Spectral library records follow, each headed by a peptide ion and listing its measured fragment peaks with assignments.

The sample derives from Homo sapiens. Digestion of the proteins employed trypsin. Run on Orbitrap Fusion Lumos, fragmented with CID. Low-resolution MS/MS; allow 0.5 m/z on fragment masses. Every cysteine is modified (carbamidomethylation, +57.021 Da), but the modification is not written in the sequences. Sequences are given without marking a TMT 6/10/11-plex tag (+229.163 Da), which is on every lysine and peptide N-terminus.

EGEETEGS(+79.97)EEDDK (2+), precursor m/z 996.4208
331.31	4
359.25	7
376.26	59 [y1]
473.15	2 [y2-H2O]
491.21	42 [y2]
517.22	4 [a3]
522.23	4
545.22	19 [b3]
606.27	6 [y3]
646.24	6 [a4]
674.23	26 [b4]
692.38	4
704.99	3
713.72	9
735.28	13 [y4]
774.18	3
775.20	13 [b5]
784.10	3
800.31	6
823.95	3
843.92	3
846.22	3
847.22	4 [y5-NH3]
849.49	4
864.32	14 [y5]
868.58	16
876.18	6
886.19	4
886.96	5
889.48	5
898.27	39
903.55	2
904.32	33 [b6]
908.38	8
915.50	5
917.93	4
919.66	4
923.75	8
924.62	3
925.25	11
926.03	2
929.38	11
931.17	38
932.26	21
933.30	7
934.17	5
936.95	5
938.32	100
956.41	21
957.78	9
961.06	6
962.16	3
963.86	44
974.49	3
978.23	15
979.28	3
987.34	39 [prec-H2O++]
990.40	23 [y7-H3PO4]
1030.11	6
1030.86	8
1070.07	12
1070.86	6
1088.24	5
1119.36	8 [y8-H3PO4]
1159.39	13 [b9-H3PO4]
1202.40	3
1220.39	14 [y9-H3PO4]
1221.29	3 [y9-H3PO4 13C]
1270.30	3
1288.51	9 [b10-H3PO4]
1318.41	4 [y9]
1331.52	8
1349.66	10
1385.72	3
1386.45	3 [b10]
1403.52	47 [b11-H3PO4]
1404.45	10 [b11-H3PO4 13C]
1420.57	3
1421.55	4
1429.45	3 [y10-H2O]
1500.48	8
1501.55	12 [b11]
1517.65	2
1518.52	56 [b12-H3PO4]
1519.45	9 [b12-H3PO4 13C]
1520.57	3
1535.52	16 [y12-H3PO4]
1536.48	9 [y12-H3PO4 13C]
1598.62	4 [b12-H2O]
1616.56	17 [b12 or y12-NH3]
1633.66	5 [y12]
1646.52	4
1664.70	4
1717.72	3
1718.61	4
1735.77	15
1736.78	24
1737.70	4
1738.68	6
1739.76	4
Conf.: confident

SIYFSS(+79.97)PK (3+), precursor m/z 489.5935
136.31	1
176.33	3
188.34	2
208.34	2
218.38	1
227.32	1
230.34	27
231.19	1
236.56	3
237.36	30 [y2++]
238.15	1
271.91	21 [y3-H3PO4++]
297.37	2
305.77	4
306.41	100
307.45	2
313.40	3
314.44	2
315.41	12 [y4-H3PO4++]
320.70	7 [y3++]
330.42	1
331.38	14
332.37	10
333.38	2
334.28	3
335.34	3
343.41	2
358.15	2
359.30	2
360.27	1
363.77	2
364.38	24 [y4++]
370.89	13 [b4++]
375.29	1
376.36	54 [y1]
377.65	2
380.13	6
386.33	7
392.03	1
402.08	2
409.21	1
414.33	3 [b5++]
418.10	1
418.97	1
425.62	1
428.92	3
430.37	10 [b2]
431.56	2 [b2 13C]
432.43	1
435.53	1
437.82	9 [y5++]
439.84	29
441.00	5
443.39	2
445.06	19
446.27	1
447.19	2
451.07	26
460.59	1
461.51	16
465.31	4
471.38	11
472.30	2
473.28	22 [y2]
474.39	6 [y2 13C]
475.65	2
477.54	2
480.64	4
497.59	3
510.64	1
519.24	1
542.18	1
570.10	2
592.16	3
593.25	67 [b3]
594.33	7 [b3 13C]
598.67	1
610.04	2
610.69	2
611.46	59
640.26	2
655.38	3
727.31	2
739.35	3
740.28	60 [b4]
741.37	8 [b4 13C]
758.35	3
827.31	6 [b5]
828.45	1 [b5 13C]
896.34	10 [b6-H3PO4]
897.44	2 [b6-H3PO4 13C]
994.30	5 [b6]
Conf.: confident